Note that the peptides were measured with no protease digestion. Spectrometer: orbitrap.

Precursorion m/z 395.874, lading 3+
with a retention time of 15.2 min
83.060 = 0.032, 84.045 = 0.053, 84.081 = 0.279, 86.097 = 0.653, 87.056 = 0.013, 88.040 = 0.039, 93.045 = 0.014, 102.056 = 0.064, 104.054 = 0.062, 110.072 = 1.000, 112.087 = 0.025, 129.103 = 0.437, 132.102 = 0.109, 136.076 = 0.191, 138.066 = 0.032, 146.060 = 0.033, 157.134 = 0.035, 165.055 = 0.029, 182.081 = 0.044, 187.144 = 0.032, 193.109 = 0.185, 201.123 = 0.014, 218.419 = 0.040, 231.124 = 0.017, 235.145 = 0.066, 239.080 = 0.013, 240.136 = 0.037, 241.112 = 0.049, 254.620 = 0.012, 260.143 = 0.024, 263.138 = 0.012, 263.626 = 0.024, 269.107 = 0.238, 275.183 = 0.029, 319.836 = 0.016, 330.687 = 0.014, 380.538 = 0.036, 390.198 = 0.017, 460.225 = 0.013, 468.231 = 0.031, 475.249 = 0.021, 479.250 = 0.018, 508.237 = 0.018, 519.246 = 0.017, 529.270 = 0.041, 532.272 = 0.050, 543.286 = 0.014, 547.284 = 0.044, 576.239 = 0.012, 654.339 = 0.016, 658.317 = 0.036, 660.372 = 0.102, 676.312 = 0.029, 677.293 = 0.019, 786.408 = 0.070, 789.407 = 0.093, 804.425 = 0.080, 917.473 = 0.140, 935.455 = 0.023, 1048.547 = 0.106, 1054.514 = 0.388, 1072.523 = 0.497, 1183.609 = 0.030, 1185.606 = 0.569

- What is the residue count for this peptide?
  Length: 9 residues.

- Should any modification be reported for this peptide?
  Negative.

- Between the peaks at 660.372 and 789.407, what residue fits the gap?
  The gap amounts to 129.035; the matching residue is glutamate (E) at residue mass 129.043.

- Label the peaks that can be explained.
  y1 (132.102); y4 (532.272); y5 (660.372); y5++ (330.687); y6 (789.407); y8 (1048.547); b2 (269.107); b4++ (263.626); b5 (654.339); b8 (1054.514); b4-H2O (508.237); b4-H2O++ (254.620); b8-NH3++ (519.246); a2 (241.112); precursor-NH3+++ (390.198); precursor (1185.606); internal-MK (260.143); internal-KRED (529.270); internal-EKRE (543.286); Imm-E-H2O (84.045); Imm-K-NH3 (84.081); Imm-L/I (86.097); Imm-D (88.040); Imm-E (102.056); Imm-M (104.054); Imm-H (110.072); Imm-R-NH3 (112.087)

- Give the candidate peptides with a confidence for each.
  HMKEKREDL (99%)